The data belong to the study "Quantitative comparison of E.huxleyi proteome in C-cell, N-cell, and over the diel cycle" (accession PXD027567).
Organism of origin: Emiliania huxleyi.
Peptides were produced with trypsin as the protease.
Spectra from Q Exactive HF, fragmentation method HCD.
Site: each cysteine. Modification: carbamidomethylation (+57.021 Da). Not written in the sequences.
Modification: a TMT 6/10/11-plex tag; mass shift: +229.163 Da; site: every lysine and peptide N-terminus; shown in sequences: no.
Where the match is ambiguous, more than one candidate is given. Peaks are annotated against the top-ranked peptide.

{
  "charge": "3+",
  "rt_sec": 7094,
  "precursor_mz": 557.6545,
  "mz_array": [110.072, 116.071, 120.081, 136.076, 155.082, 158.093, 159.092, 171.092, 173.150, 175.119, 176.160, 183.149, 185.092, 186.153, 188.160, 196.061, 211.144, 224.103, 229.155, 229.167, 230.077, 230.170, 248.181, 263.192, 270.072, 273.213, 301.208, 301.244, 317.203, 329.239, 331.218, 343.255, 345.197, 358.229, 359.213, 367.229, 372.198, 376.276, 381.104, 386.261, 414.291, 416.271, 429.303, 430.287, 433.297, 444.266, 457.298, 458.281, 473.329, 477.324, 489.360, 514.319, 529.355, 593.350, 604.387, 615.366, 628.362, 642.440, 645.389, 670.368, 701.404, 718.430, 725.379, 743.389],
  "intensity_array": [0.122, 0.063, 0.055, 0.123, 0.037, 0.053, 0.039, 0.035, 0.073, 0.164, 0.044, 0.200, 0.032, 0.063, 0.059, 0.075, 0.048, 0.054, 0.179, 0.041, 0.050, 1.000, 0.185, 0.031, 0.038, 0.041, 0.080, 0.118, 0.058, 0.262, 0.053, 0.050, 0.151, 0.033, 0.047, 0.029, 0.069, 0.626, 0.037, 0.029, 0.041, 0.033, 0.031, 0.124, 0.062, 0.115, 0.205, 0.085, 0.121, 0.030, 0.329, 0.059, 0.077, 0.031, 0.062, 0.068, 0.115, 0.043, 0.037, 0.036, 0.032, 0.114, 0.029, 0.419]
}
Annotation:
- whole tag, 230.17
- a1, 301.24
- b1, 329.24
- y1, 376.28
- a2, 429.30
- b2, 457.30
- y2, 489.36
- b3, 514.32
- y3, 604.39
- b4, 628.36
- y4-NH3, 701.40
- y4, 718.43
- b5-H2O, 725.38
- b5, 743.39
Ranking: {"VQGNDPINDIK": 0.99}
Modifications: only the fixed ones; Chemical formula: C67[13C]8H125N17[15N]2O23; Monoisotopic mass: 1669.9405 Da; Precursor mass error: +0.7 ppm; Matched intensity: 50%; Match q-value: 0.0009; Residues the ladder does not order: P6-I7